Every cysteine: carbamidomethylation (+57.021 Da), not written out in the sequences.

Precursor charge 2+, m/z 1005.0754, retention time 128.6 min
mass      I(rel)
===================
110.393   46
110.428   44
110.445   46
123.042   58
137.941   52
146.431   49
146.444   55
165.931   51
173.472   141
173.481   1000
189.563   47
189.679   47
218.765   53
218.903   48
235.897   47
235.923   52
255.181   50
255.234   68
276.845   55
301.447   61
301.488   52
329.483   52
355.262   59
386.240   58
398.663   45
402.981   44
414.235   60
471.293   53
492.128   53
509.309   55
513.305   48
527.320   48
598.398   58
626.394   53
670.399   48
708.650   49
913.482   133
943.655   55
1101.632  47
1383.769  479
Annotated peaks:
471.293 → y5+
1383.769 → y15+
414.235 → b5+
527.320 → b6+ +L
626.394 → b7+ +V
509.309 → b6-H2O+
386.240 → a5+
598.398 → a7+
Top candidate: VLGSGLVPGAAILFGGEPGIGK [0.60]

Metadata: The origin of the sample is Nitratidesulfovibrio vulgaris str. Hildenborough. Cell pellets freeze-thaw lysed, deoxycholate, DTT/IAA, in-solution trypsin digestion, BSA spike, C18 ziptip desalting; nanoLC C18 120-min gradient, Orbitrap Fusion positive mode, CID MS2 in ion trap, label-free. Proteins were proteolysed with trypsin. Run on Orbitrap Fusion, fragmented with HCD.